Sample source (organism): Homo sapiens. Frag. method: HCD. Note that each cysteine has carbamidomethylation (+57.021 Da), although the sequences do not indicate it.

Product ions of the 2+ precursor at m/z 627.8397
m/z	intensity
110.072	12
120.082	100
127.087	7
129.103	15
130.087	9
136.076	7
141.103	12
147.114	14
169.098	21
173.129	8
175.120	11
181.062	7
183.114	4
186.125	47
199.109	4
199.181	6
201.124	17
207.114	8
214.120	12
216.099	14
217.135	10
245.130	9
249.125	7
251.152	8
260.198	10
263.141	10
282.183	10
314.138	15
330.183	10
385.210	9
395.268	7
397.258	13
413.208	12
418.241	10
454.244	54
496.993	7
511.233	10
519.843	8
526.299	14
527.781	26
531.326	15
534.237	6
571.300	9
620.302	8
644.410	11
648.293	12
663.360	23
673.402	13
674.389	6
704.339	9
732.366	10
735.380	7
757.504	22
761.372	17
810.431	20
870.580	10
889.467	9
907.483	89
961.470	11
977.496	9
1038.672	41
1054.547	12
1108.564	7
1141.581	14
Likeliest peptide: LSFPFHEHLK [99%]
Modified residues: none | Molecular formula: C61H87N15O14 | Mass error: +7.3 ppm | Explained intensity: 56% | Backbone bonds with an ion: 9 of 9 | Protein: Endoribonuclease YbeY (YBEY, P58557) | Protein positions: 64-73 | Stretches of unproven order: none
Annotated peaks:
120.08: imm(F)
907.48: y7
454.24: y7++
527.78: y8++
663.36: y5
810.43: y6
761.37: int. PFHEHL
201.12: b2
129.10: y1-H2O
526.30: y4
147.11: y1
1141.58: y9
397.26: y3
110.07: imm(H)
1054.55: y8
648.29: int. PFHEH
330.18: b3-H2O
217.14: int. FP-CO
511.23: int. PFHE
260.20: y2
245.13: int. FP
571.30: y9++
889.47: y7-H2O
130.09: y1-NH3
173.13: a2
251.15: int. HL
1108.56: b9
183.11: b2-H2O